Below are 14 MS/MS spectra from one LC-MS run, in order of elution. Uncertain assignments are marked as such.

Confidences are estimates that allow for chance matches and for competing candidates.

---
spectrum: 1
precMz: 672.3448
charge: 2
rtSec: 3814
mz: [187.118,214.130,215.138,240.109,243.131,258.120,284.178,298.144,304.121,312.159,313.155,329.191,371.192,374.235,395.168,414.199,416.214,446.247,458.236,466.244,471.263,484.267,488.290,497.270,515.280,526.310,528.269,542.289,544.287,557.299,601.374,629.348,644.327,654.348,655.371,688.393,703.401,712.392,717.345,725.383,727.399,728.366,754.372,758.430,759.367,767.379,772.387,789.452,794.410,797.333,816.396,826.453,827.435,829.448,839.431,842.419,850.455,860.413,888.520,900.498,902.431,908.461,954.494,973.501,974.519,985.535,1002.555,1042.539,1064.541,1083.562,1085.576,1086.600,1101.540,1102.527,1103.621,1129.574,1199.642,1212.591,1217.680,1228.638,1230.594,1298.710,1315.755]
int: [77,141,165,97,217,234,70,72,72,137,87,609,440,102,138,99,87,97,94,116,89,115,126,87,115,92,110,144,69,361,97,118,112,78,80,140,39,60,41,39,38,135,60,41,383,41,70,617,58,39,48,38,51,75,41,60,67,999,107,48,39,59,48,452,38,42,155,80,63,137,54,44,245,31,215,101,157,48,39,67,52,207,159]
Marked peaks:
329.19  y3
458.24  y4
557.30  y5
759.37  y7
860.41  y8
973.50  y9
1101.54  y10
1230.59  y11
243.13  b2
371.19  b3
484.27  b4
214.13  y2-H2O
1083.56  y10-H2O
1212.59  y11-H2O
654.35  b6-H2O
215.14  a2
Peptide call: IEQITSDVEPGR
Confidence: 99%
Also possible: -
Calculated mass: 1342.6729 Da | Bonds covered: 8 of 11 | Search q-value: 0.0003 | Order not fixed by the main ion series: S6-D7, P10-R12

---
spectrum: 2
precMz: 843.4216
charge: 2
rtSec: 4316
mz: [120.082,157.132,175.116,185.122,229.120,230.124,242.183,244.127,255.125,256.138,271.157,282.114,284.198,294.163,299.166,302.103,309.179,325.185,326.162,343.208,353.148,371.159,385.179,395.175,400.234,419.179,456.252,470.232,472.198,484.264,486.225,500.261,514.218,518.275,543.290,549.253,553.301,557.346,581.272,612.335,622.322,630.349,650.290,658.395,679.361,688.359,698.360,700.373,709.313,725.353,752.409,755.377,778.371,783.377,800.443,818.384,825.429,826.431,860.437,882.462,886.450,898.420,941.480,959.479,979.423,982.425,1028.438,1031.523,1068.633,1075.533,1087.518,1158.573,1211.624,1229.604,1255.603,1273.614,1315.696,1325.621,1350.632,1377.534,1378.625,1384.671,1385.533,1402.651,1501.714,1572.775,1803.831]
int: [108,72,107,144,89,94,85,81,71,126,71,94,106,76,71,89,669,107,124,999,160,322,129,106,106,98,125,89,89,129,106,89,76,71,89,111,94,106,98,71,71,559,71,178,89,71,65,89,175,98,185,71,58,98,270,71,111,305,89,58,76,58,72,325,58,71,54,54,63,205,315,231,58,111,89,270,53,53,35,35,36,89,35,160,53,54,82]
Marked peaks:
175.12  y1
343.21  y3
557.35  y5
658.40  y6
959.48  y9
1087.52  y10
1158.57  y11
1273.61  y12
1402.65  y13
1501.71  y14
1572.78  y15
284.20  b3
1028.44  b10
826.43  y8-H2O
941.48  y9-H2O
1255.60  y12-H2O
778.37  y15-NH3++
1325.62  b13-H2O
157.13  a2
Peptide call: IAVEDAQDGETTIPAR
Confidence: 99%
Also possible: -
Calculated mass: 1684.8268 Da | Bonds covered: 11 of 15 | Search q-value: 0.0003 | Order not fixed by the main ion series: D8-E10, T12-I13, P14-A15

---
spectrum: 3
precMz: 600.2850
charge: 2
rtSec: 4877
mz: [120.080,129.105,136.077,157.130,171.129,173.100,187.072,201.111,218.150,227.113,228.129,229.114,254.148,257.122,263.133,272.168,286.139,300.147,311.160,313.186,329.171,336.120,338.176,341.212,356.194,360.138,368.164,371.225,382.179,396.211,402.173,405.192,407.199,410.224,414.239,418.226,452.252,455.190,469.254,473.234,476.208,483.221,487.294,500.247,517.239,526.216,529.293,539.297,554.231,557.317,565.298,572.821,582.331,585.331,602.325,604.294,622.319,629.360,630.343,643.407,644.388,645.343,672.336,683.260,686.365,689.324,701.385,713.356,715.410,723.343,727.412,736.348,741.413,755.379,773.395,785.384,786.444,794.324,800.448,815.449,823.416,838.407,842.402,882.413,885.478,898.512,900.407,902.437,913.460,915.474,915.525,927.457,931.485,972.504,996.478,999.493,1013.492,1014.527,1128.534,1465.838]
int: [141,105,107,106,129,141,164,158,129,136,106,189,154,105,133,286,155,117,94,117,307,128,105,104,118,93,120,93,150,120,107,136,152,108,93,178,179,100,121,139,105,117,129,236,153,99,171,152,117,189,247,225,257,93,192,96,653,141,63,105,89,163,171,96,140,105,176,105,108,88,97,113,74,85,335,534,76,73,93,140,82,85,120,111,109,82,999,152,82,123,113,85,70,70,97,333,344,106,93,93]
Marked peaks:
218.15  y2
418.23  y4
565.30  y5
622.32  y6
785.38  y7
900.41  y8
1013.49  y9
1128.53  y10
187.07  b2
996.48  y9-NH3
336.12  int. DYG
120.08  imm(F)
136.08  imm(Y)
Peptide call: ADIDYGFAEAK
Confidence: 99%
Also possible: -
Calculated mass: 1198.5506 Da | Bonds covered: 8 of 10 | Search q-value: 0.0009 | Order not fixed by the main ion series: A8-E9, A10-K11
Probably mixed in: AEPETDWVPR/2 at m/z 600.29, with y4 557.32, y6 773.40, y7 902.44, y8 999.49

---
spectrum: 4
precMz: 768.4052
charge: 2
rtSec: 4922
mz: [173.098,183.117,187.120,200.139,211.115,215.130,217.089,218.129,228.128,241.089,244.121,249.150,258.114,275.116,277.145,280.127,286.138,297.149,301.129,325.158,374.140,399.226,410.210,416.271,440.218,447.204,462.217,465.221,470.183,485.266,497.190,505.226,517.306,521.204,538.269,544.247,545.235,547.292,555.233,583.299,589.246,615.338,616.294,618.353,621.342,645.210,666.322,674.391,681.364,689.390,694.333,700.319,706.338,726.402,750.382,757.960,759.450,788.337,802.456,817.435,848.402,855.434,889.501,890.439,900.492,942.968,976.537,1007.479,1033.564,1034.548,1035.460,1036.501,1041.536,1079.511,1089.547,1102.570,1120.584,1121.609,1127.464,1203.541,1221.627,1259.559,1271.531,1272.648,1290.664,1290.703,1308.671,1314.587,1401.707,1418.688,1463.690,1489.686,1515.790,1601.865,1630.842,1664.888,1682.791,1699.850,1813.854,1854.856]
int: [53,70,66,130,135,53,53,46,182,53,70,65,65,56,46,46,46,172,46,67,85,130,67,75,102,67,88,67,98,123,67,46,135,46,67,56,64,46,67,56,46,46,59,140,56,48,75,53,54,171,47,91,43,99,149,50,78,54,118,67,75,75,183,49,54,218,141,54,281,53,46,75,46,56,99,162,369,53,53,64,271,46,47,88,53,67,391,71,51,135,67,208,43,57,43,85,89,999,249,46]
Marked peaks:
517.31  y4
618.35  y5
689.39  y6
889.50  y8
976.54  y9
1033.56  y10
1120.58  y11
1221.63  y12
1308.67  y13
399.23  y3-NH3
1102.57  y11-H2O
1290.66  y13-H2O
297.15  b3-H2O
200.14  a2
Peptide call: NLSTSGSSLATTIQR
Confidence: 99%
Also possible: -
Calculated mass: 1534.7951 Da | Bonds covered: 9 of 14 | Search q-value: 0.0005 | Order not fixed by the main ion series: N1-L2, S8-L9, T12-R15

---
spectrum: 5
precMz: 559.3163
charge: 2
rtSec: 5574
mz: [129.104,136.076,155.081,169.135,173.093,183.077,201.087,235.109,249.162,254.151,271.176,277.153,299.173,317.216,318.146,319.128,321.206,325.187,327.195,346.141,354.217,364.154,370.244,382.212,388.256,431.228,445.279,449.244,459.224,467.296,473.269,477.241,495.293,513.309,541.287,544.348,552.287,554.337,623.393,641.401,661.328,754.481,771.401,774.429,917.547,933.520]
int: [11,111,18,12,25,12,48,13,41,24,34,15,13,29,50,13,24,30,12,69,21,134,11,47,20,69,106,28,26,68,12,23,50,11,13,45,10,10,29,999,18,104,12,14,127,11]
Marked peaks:
317.22  y3
388.26  y4
445.28  y5
544.35  y6
641.40  y7
321.21  y7++
754.48  y8
917.55  y9
201.09  b2
364.15  b3
477.24  b4
129.10  y1-H2O
370.24  y4-H2O
183.08  b2-H2O
346.14  b3-H2O
459.22  b4-H2O
173.09  a2
449.24  a4
235.11  int. AY
254.15  int. PVG
299.17  int. GAGI
325.19  int. PVGA
382.21  int. PVGAG
495.29  int. PVGAGI
136.08  imm(Y)
Peptide call: EAYIPVGAGIK
Confidence: 99%
Also possible: -
Calculated mass: 1116.6179 Da | Bonds covered: 7 of 10 | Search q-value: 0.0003 | Order not fixed by the main ion series: E1-A2, G9-K11

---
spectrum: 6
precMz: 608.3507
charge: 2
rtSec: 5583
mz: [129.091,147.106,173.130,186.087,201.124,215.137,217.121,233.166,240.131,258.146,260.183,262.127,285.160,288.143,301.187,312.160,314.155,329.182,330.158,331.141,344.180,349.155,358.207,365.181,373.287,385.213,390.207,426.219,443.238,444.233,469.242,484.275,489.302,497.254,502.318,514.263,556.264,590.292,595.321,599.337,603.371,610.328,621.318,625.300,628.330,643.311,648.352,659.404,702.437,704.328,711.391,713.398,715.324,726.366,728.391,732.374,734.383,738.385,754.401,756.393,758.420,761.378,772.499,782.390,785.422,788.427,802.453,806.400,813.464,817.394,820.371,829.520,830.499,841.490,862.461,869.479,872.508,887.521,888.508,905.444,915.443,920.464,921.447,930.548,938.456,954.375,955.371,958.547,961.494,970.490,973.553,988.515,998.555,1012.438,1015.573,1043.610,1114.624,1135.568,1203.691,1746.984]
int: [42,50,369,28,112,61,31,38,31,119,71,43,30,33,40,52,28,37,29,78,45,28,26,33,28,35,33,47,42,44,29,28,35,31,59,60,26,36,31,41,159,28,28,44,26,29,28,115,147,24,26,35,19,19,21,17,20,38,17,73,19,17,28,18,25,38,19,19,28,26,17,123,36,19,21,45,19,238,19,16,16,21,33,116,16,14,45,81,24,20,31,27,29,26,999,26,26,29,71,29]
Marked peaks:
373.29  y3
502.32  y4
603.37  y5
702.44  y6
830.50  y7
887.52  y8
958.55  y9
1015.57  y10
201.12  b2
258.15  b3
329.18  b4
514.26  b6
813.46  y7-NH3
998.56  y10-NH3
240.13  b3-H2O
595.32  b7-H2O
173.13  a2
301.19  a4
599.34  precursor-H2O++
186.09  int. GQ
344.18  int. TEI
Peptide call: TVGAGQVTEILK
Confidence: 99%
Also possible: -
Calculated mass: 1214.6871 Da | Bonds covered: 8 of 11 | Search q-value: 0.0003 | Order not fixed by the main ion series: T1-V2, I10-K12

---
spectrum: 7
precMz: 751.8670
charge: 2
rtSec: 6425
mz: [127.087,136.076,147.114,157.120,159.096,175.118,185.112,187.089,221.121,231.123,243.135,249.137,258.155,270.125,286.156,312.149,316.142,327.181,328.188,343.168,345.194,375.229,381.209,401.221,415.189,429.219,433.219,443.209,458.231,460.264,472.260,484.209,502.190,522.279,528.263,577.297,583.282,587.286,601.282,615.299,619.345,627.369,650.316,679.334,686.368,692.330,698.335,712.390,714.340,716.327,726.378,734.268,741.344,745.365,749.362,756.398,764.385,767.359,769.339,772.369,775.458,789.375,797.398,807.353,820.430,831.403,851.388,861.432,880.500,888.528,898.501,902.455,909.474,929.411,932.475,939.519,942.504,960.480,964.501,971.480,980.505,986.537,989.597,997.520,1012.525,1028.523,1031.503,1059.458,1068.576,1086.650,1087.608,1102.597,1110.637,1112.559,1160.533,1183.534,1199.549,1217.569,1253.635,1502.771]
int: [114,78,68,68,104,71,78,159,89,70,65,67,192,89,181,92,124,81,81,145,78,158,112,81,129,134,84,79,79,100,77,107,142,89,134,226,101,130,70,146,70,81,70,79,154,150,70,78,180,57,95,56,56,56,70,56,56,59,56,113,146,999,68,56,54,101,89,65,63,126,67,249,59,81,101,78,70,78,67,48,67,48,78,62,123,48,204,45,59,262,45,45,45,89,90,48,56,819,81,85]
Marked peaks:
175.12  y1
375.23  y3
577.30  y5
692.33  y6
789.38  y7
902.46  y8
1031.50  y9
1160.53  y10
1217.57  y11
286.16  b2
714.34  b6
472.26  y4-H2O
1199.55  y11-H2O
502.19  int. WGEE
Peptide call: VWGEELPDSDSLR
Confidence: 90%
Also possible: -
Calculated mass: 1501.7049 Da | Bonds covered: 9 of 12 | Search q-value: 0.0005 | Order not fixed by the main ion series: V1-W2, S9-D10, S11-L12

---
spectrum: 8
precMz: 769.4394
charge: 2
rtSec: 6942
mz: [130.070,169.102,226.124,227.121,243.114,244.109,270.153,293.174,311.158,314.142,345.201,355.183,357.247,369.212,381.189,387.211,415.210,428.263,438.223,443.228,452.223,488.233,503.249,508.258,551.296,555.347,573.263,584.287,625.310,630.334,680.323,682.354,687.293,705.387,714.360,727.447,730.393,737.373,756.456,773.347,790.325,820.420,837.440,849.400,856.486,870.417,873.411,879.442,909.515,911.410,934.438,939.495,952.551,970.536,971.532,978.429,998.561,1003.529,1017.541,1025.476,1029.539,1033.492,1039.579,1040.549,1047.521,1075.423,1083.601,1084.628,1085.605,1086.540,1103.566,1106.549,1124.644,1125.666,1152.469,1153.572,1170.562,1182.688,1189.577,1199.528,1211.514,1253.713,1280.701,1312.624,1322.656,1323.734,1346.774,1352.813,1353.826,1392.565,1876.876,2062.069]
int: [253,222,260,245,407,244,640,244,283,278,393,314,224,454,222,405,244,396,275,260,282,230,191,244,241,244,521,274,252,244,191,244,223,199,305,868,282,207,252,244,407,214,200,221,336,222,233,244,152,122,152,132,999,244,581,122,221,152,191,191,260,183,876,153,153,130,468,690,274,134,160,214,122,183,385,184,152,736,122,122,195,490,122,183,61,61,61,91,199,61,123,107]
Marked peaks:
727.45  y7
856.49  y8
970.54  y9
1083.60  y10
1182.69  y11
1352.81  y13
243.11  b3
Peptide call: GQGIVLNEPSVVAVR
Confidence: 90%
Also possible: -
Calculated mass: 1536.8624 Da | Bonds covered: 7 of 14 | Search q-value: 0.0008 | Order not fixed by the main ion series: G1-Q2, P9-R15

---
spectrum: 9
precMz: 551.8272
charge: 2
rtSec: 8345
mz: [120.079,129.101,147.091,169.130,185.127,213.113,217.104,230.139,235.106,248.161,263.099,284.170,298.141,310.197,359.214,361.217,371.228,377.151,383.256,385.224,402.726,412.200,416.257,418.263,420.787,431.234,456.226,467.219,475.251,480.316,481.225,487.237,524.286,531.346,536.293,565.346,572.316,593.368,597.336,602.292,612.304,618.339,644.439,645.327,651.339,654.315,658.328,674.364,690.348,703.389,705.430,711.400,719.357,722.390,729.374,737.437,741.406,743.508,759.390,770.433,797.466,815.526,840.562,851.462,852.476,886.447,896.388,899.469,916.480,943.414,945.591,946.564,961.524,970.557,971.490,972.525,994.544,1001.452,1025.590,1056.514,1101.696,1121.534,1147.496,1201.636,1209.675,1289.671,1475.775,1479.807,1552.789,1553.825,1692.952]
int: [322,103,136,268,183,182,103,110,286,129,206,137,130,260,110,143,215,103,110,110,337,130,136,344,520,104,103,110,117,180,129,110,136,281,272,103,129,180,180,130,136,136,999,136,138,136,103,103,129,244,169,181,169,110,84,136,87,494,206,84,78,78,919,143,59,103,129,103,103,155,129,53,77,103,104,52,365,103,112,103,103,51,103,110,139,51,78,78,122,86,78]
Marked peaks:
248.16  y2
418.26  y4
531.35  y5
644.44  y6
743.51  y7
840.56  y8
420.79  y8++
263.10  b2
572.32  b5
235.11  a2
120.08  imm(F)
Peptide call: FDPVLLGITK
Confidence: 99%
Also possible: -
Calculated mass: 1101.6434 Da | Bonds covered: 6 of 9 | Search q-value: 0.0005 | Order not fixed by the main ion series: F1-D2, G7-I8, T9-K10

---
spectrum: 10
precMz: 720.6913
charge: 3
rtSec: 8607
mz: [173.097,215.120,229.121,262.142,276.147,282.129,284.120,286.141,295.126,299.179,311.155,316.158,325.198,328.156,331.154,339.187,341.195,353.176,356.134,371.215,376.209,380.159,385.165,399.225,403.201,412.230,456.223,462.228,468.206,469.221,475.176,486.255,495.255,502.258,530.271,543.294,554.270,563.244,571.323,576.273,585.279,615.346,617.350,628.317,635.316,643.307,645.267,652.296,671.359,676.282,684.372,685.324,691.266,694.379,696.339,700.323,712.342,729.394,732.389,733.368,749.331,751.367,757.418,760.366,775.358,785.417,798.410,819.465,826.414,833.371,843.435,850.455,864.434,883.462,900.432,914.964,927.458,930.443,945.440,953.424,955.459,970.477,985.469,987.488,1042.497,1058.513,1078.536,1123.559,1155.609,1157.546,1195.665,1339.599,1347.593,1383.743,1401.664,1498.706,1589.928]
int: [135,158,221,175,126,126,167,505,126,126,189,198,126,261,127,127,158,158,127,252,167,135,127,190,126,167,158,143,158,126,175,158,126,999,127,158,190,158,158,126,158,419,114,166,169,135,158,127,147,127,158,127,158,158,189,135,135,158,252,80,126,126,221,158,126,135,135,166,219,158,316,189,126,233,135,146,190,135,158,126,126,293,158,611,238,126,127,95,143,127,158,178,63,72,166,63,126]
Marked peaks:
502.26  y4
615.35  y5
729.39  y6
843.44  y7
987.49  y9
229.12  b2
286.14  b3
399.23  b4
486.26  b5
826.41  y7-NH3
970.48  y9-NH3
985.47  b10-H2O
1042.50  b11-H2O
Peptide call: IDGISASDPFGLGSNNLPTER
Confidence: 90%
Also possible: -
Calculated mass: 2159.0495 Da | Bonds covered: 9 of 20 | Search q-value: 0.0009 | Order not fixed by the main ion series: I1-D2, A6-L12, G13-S14, P18-R21

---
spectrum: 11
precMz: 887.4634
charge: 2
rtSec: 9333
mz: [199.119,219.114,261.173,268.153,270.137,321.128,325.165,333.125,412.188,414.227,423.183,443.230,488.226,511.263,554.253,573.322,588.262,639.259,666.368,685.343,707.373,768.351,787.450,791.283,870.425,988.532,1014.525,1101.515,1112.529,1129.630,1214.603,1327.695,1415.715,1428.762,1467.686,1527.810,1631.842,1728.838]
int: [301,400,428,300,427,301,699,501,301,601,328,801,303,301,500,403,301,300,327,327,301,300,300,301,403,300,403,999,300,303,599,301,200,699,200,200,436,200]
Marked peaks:
1101.52  y10
1214.60  y11
1327.70  y12
1428.76  y13
1527.81  y14
787.45  b7
219.11  a2
Peptide call: M[+15.9949]VVTLINPVAMDEGLR
Confidence: 90%
Also possible: -
Calculated mass: 1772.9165 Da | Bonds covered: 6 of 15 | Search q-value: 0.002 | Order not fixed by the main ion series: M1-V2, P8-R16

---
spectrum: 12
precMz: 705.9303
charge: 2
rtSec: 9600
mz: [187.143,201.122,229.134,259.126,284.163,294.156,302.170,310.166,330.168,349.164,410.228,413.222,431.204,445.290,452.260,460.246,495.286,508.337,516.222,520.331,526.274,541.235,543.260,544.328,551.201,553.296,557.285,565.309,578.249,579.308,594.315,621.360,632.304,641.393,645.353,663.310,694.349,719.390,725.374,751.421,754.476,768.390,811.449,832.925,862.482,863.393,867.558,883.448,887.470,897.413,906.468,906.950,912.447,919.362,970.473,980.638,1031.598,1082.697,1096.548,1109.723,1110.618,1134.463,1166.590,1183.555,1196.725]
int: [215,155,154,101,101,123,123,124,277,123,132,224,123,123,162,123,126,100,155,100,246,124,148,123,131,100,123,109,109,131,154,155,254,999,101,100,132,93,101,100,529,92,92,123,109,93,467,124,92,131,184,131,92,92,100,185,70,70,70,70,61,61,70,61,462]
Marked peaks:
641.39  y7
754.48  y8
867.56  y9
980.64  y10
1196.73  y12
302.17  b3
431.20  b4
201.12  y2-NH3
284.16  b3-H2O
526.27  b5-H2O
187.14  a2
495.29  int. PVGLGA
Peptide call: TISELIIPVGLGAK
Confidence: 90%
Also possible: -
Calculated mass: 1409.8494 Da | Bonds covered: 6 of 13 | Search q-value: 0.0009 | Order not fixed by the main ion series: T1-I2, P8-K14

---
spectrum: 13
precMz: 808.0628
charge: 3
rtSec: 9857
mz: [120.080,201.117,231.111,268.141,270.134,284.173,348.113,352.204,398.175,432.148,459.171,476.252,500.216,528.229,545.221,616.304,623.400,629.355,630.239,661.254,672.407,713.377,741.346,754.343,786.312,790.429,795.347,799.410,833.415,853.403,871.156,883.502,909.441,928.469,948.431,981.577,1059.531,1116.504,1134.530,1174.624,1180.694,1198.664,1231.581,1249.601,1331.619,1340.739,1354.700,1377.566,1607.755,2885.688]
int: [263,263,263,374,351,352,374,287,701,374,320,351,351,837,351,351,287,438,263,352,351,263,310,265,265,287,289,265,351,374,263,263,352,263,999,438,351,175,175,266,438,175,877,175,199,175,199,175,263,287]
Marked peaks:
476.25  y4
833.42  y7
948.43  y8
1134.53  y10
1231.58  y11
616.30  y11++
1607.76  y14
1116.50  y10-H2O
795.35  y14-H2O++
231.11  b2-H2O
629.36  b6-H2O
120.08  imm(F)
Peptide call: FTLATLPANDFPSVDEVEATER
Confidence: 60%
Also possible: other (prob. 40%)

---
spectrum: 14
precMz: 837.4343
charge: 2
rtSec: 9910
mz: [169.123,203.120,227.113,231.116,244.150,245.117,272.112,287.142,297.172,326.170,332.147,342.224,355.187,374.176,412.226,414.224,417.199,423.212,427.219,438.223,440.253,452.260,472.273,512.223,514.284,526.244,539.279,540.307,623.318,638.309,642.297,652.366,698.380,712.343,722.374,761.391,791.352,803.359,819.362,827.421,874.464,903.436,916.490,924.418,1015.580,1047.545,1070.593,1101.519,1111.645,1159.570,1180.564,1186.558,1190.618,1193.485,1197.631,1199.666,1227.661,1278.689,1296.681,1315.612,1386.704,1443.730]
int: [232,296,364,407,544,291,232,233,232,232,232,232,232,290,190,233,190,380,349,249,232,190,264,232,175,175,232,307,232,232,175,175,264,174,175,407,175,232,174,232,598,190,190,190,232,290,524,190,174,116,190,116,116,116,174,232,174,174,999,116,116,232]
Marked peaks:
472.27  y4
761.39  y7
874.46  y8
1070.59  y10
1296.68  y12
1443.73  y13
722.37  y13++
231.12  b2
1278.69  y12-H2O
203.12  a2
326.17  int. EPV
Peptide call: MVFPEPVISMAVEPK
Confidence: 90%
Also possible: -
Calculated mass: 1672.8568 Da | Bonds covered: 6 of 14 | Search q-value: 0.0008 | Order not fixed by the main ion series: M1-V2, P4-E5, P6-V7, S9-A11, V12-K15

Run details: Protease used: trypsin. What were the spectra measured on? TripleTOF 5600.